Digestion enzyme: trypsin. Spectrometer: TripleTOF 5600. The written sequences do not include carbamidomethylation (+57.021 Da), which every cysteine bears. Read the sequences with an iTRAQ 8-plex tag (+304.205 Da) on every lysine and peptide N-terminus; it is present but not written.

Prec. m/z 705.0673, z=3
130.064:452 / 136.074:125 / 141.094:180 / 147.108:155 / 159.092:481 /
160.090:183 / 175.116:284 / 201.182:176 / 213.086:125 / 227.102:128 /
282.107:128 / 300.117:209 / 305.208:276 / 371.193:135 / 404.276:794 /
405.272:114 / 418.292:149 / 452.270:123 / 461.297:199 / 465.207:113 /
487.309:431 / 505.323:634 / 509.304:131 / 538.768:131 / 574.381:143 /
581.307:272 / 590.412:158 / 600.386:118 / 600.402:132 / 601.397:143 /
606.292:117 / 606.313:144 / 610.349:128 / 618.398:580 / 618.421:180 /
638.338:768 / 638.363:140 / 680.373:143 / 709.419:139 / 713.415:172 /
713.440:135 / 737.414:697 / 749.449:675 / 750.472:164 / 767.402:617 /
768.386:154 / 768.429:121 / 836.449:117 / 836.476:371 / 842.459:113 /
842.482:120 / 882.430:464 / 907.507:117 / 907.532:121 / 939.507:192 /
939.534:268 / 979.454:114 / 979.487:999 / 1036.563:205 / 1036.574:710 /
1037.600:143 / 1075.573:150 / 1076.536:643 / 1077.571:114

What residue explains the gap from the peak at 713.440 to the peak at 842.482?
Observed difference: 129.042. Matching residue: glutamate (E). Residue mass: 129.043.

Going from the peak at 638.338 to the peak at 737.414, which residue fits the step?
Measured gap 99.076 versus residue mass 99.068: a match to valine (V).

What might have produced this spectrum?
FGEVVLQPPELTVQPR (confidence 99%)

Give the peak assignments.
mz,ion
175.116,y(1)
713.440,y(6)
842.482,y(7)
939.534,y(8)
1036.574,y(9)
509.304,b(2)
638.338,b(3)
737.414,b(4)
836.476,b(5)
680.373,y(12)-17^2
610.349,a(3)
709.419,a(4)
Likely interfering peptide: VTIMWTPPDSVVSGYR (3+), giving y(5) 581.307, b(4) 749.449, y(7) 767.402, y(8) 882.430, y(9) 979.487, y(10) 1076.536